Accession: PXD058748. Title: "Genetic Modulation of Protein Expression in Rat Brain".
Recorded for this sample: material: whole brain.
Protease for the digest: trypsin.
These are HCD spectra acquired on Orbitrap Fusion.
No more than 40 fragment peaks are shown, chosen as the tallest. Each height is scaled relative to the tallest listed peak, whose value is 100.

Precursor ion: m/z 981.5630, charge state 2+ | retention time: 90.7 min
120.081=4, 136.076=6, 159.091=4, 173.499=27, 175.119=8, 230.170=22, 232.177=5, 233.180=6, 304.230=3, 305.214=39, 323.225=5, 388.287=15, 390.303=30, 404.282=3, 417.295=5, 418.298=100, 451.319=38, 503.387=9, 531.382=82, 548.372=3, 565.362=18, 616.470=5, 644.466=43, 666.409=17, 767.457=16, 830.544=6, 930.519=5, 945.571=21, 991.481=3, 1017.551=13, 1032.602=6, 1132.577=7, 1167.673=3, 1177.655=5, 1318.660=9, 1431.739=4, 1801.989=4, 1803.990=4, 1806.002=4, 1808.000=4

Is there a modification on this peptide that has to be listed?
Yes. Mods: a TMTpro tag on the N-terminus and a TMTpro tag on K11.

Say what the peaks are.
451.32,y1+
565.36,y2+
666.41,y3+
767.46,y4+
930.52,y5+
1017.55,y6+
1132.58,y7+
1318.66,y8+
1431.74,y9+
418.30,b1+
531.38,b2+
644.47,b3+
830.54,b4+
945.57,b5+
1032.60,b6+
1177.66,b7-H2O+
390.30,a1+
503.39,a2+
616.47,a3+
136.08,immonium Y
159.09,immonium W
305.21,whole tag

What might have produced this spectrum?
1) (tmtpro)-LIIWDSYTTNK(tmtpro) [99%]

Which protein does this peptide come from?
Guanine nucleotide-binding protein G(I)/G(S)/G(T) subunit beta-2 (Gnb2, P54313), residues 79 to 89; the same sequence is also encoded elsewhere (other genes: 3).

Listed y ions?
y1, y2, y3, y4, y5, y6, y7, y8 and y9.

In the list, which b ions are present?
b1, b2, b3, b4, b5 and b6.

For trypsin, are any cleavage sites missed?
No missed sites.